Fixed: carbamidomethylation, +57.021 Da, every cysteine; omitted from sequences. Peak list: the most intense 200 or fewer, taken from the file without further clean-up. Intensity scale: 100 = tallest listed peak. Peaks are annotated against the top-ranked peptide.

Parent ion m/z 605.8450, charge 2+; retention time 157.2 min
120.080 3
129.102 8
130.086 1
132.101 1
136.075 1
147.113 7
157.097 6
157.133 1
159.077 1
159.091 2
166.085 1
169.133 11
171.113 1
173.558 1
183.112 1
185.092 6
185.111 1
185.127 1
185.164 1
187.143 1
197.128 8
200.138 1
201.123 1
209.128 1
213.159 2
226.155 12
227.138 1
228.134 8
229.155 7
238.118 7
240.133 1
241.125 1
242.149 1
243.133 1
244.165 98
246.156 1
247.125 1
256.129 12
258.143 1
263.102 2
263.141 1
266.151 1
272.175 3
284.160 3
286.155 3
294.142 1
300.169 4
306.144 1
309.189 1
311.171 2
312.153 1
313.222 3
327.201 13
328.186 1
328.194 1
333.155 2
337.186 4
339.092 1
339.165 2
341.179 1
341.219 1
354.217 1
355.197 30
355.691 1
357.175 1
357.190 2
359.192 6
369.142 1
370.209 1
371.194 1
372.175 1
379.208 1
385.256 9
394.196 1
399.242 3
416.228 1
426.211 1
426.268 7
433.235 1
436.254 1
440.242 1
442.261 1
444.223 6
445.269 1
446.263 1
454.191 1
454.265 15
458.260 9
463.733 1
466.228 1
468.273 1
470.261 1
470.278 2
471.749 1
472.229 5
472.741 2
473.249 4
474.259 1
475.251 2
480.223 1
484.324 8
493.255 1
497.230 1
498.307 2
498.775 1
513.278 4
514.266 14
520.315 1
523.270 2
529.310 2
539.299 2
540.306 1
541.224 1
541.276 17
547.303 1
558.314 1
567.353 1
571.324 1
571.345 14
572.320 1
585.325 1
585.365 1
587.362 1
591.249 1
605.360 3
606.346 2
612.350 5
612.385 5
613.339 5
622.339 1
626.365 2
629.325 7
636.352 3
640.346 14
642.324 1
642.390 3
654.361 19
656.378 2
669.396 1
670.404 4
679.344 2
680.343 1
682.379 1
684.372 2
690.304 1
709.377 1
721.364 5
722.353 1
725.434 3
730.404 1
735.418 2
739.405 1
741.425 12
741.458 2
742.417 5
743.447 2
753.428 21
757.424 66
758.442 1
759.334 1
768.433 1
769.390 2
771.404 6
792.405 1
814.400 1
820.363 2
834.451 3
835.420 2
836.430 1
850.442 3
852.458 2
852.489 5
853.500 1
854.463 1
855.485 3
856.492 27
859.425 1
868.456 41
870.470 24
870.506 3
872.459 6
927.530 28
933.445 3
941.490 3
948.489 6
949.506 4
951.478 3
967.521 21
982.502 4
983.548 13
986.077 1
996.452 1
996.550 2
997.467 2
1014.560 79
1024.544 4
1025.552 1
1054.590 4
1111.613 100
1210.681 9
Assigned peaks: y1 (147.113), y2 (244.165), y3 (359.192), y4 (458.260), y5 (571.345), y6 (757.424), y7 (856.492), y8 (927.530), y9 (1014.560), y10 (1111.613), b2 (197.128), b3 (284.160), b4 (355.197), b5 (454.265), b6 (640.346), b7 (753.428), b8 (852.489), b9 (967.521), y1-H2O (129.102), y1-NH3 (130.086), y2-H2O (226.155), y2-NH3 (227.138), y3-H2O (341.179), y6-H2O 2+ (370.209), y9-H2O (996.550), y9-H2O 2+ (498.775), y10-H2O 2+ (547.303), b3-H2O (266.151), b4-H2O (337.186), b5-H2O (436.254), b6-H2O (622.339), b7-H2O (735.418), b9-H2O (949.506), a2 (169.133), a4 (327.201), a5 (426.268), a6 (612.350), a7 (725.434), precursor (1210.681), int(PS-CO) (157.097), int(SA) (159.077), int(AV) (171.113), int(PS) (185.092), int(IV-CO) (185.164), int(IV) (213.159), int(PSA-H2O) (238.118), int(SAV-H2O) (240.133), int(PSA) (256.129), int(SAV) (258.143), int(WI-CO) (272.175), int(VW) (286.155), int(WI) (300.169), int(VDP) (312.153), int(IVD) (328.186), int(AVW) (357.190), int(SAVW) (444.223), int(AVWI) (470.278), int(VWIV) (498.307), int(WIVD) (514.266), int(PSAVW) (541.276), int(PSAVWI) (654.361), imm W (159.091), b8 isotope (853.500)
Best match: VPSAVWIVDPK
How sure: confident
Competing matches: none found
Mods: none; Chemical formula: C58H91N13O15; Monoisotopic mass: 1209.6758 Da; Error: -0.3 ppm; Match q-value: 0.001; Taxon: Schaalia odontolytica; Stretches of unproven order: none

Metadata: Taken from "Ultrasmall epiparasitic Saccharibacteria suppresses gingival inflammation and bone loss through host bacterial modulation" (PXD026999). Sample source (organism): Schaalia odontolytica. Experimental condition: material: cell wall; medium: brain heart infusion (BHI) broth; time: 24 h growth; extract: mutanolysin-released cell wall proteins. Peptides were generated by digestion with trypsin. Source instrument: Orbitrap Fusion.